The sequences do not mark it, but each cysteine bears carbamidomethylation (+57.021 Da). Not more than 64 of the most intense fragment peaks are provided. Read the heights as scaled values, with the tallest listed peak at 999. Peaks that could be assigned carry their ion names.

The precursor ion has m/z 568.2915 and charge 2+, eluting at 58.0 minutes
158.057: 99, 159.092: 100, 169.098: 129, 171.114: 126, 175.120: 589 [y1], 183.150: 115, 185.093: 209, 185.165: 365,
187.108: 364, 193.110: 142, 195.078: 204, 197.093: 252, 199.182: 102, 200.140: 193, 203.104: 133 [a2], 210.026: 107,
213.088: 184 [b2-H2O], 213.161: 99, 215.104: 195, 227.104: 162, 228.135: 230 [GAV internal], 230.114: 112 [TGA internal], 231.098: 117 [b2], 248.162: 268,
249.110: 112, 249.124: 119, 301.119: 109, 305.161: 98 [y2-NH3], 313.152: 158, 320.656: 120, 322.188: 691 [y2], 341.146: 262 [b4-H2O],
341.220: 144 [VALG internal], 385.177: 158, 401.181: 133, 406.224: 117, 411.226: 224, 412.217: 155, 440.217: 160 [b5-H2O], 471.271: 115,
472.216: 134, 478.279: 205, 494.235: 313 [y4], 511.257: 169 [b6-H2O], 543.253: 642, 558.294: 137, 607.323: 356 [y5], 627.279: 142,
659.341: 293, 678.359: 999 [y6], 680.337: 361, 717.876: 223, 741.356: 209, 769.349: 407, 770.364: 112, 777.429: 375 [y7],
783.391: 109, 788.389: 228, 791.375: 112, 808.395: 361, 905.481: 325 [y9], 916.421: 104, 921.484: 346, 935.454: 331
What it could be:
- ETGAVALGDFR [high]
Calculated mass: 1134.5669 Da
Precursor mass error: +1.3 ppm
Bond coverage: 7 of 10
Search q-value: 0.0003
Protein's organism: Chlamydomonas reinhardtii
Precursor neutral mass: 1134.568 Da
Residues whose order the peaks leave open: E1-T2, G3-A4, G8-D9

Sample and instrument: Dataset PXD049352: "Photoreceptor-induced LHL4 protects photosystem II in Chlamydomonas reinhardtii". Species of origin: Chlamydomonas reinhardtii. The digestion used trypsin. The mass spectrometer was Orbitrap Exploris 480.